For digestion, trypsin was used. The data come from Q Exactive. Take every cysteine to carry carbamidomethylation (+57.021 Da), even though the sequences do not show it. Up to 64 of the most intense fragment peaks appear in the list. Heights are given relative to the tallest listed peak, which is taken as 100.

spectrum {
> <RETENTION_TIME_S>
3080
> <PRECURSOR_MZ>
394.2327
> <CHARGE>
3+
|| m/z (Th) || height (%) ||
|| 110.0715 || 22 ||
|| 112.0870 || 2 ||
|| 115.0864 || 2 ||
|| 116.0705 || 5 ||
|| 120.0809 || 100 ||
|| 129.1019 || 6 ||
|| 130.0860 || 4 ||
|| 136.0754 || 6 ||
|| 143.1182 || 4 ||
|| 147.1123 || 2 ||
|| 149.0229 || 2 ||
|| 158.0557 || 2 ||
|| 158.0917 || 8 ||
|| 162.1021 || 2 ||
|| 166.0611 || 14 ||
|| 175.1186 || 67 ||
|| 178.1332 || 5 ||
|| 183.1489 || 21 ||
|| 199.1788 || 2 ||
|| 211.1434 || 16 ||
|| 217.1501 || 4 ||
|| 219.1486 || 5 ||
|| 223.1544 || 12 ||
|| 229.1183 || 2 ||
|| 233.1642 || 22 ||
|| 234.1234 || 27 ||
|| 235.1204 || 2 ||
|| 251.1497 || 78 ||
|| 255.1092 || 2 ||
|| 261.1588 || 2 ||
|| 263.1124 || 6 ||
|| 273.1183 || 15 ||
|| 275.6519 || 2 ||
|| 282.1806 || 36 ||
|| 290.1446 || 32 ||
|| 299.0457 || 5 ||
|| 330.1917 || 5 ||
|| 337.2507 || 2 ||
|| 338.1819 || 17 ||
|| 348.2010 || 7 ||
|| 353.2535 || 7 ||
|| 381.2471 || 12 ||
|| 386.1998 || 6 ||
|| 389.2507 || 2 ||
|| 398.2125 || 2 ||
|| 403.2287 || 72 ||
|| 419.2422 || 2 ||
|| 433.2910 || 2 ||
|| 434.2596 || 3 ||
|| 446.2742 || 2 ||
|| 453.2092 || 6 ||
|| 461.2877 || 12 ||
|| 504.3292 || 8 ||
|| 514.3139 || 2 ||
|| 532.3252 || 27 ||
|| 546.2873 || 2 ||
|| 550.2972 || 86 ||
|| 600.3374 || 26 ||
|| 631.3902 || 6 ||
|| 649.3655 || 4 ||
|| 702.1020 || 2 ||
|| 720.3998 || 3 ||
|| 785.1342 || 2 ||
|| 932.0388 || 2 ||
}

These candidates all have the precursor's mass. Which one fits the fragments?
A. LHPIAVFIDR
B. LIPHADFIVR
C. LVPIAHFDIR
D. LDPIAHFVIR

The answer is A.

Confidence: 0.99
Ions assigned: 175.1186: y(1); 290.1446: y(2); 403.2287: y(3); 550.2972: y(4); 275.6519: y(4)^2; 649.3655: y(5); 720.3998: y(6); 251.1497: b(2); 348.2010: b(3); 461.2877: b(4); 532.3252: b(5); 631.3902: b(6); 446.2742: b(8)^2; 158.0917: y(1)-17; 273.1183: y(2)-17; 386.1998: y(3)-17; 330.1917: b(3)-18; 514.3139: b(5)-18; 223.1544: a(2); 433.2910: a(4); 504.3292: a(5); 183.1489: int PI-28; 211.1434: int PI; 229.1183: int ID; 233.1642: int FI-28; 235.1204: int HP; 261.1588: int FI; 282.1806: int PIA; 381.2471: int PIAV; 419.2422: int HPIA; 110.0715: imm H; 112.0870: imm R-17; 120.0809: imm F